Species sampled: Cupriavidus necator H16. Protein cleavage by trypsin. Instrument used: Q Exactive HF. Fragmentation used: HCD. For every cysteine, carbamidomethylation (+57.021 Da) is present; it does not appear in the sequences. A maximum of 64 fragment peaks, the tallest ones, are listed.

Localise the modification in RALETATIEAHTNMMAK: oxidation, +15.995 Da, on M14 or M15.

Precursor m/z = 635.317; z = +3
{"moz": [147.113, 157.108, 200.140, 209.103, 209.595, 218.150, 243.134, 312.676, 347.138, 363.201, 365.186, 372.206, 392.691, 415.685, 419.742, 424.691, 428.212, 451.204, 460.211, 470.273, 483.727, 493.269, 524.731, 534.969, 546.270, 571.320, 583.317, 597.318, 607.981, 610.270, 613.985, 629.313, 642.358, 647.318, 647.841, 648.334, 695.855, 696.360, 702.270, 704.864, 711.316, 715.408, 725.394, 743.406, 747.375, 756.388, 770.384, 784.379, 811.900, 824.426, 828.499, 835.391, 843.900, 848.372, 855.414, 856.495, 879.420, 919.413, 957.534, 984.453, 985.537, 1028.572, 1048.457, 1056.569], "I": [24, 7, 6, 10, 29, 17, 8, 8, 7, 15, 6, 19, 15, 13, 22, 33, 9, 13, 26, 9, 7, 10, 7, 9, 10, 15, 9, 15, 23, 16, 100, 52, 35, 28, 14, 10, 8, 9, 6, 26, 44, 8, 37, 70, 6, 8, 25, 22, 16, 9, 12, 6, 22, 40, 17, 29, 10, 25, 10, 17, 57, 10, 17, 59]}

The ion evidence from y3 at 365.186 and b14++ at 770.384 matches a modified M15 and not a modification on M14. M15 is the modified position, so the peptide reads RALETATIEAHTNMM[Oxidation]AK.

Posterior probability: 0.98
Ions assigned:
* 147.113 = y1
* 200.140 = y2-H2O
* 209.103 = int. AH
* 218.150 = y2
* 243.134 = int. LE
* 312.676 = b6-H2O++
* 347.138 = int. TNM
* 363.201 = b7-H2O++
* 365.186 = y3
* 372.206 = b7++
* 392.691 = y7-CH4SO++
* 415.685 = y7-H2O++
* 419.742 = b8-H2O++
* 424.691 = y7++
* 428.212 = y8-CH4SO++
* 451.204 = y8-H2O++
* 460.211 = y8++
* 470.273 = b4
* 493.269 = b9++
* 524.731 = y9++
* 546.270 = y5-CH4SO
* 571.320 = b5
* 597.318 = b11++
* 610.270 = y5
* 613.985 = precursor-CH4SO+++
* 629.313 = precursor-H2O+++
* 642.358 = b6
* 647.318 = y6-CH4SO
* 647.841 = b12++
* 695.855 = b13-H2O++
* 696.360 = b13-H2O++ M+1
* 704.864 = b13++
* 711.316 = y6
* 715.408 = a7
* 725.394 = b7-H2O
* 743.406 = b7
* 770.384 = b14++
* 784.379 = y7-CH4SO
* 828.499 = a8
* 835.391 = b15-NH3++
* 843.900 = b15++
* 848.372 = y7
* 855.414 = y8-CH4SO
* 856.495 = b8
* 879.420 = b16++
* 919.413 = y8
* 957.534 = a9
* 984.453 = y9-CH4SO
* 985.537 = b9
* 1028.572 = a10
* 1048.457 = y9
* 1056.569 = b10